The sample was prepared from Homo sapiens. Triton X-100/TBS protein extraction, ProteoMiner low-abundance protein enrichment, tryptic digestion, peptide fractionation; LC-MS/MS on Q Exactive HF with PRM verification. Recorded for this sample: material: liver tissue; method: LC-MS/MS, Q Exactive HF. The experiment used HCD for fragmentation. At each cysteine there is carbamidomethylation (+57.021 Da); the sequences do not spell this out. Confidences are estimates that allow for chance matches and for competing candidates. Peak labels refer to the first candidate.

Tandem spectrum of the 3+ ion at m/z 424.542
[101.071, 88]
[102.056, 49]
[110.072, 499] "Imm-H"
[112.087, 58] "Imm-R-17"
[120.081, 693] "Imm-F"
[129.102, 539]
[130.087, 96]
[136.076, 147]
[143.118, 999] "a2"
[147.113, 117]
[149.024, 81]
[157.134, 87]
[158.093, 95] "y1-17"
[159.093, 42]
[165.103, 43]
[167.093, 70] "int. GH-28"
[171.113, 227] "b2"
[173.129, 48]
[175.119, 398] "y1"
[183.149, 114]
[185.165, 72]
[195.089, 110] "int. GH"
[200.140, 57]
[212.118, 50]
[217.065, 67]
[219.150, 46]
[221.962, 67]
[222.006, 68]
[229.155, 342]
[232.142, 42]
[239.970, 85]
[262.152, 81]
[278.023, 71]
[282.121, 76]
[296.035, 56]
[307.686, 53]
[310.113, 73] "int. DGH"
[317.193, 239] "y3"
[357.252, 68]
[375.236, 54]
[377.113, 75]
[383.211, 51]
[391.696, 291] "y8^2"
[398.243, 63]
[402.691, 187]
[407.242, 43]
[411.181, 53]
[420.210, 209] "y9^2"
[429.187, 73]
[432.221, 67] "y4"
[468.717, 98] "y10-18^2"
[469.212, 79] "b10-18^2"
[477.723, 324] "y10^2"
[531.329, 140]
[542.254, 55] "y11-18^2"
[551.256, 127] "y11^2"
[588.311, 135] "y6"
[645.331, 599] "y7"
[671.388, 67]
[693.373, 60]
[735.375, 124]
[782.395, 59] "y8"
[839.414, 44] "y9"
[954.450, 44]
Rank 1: AVFDGHGGVDAAR (confidence 0.99)
Elemental formula: C54H82N18O18 | Calculated mass: 1270.6054 Da | Matched intensity: 59% | Bonds covered: 9 of 12 | Protein match: Protein phosphatase 1F (PPM1F, P49593) | Residues: 195-207 | Organism: Homo sapiens | Order not shown by the fragments: A1-V2, G8-V9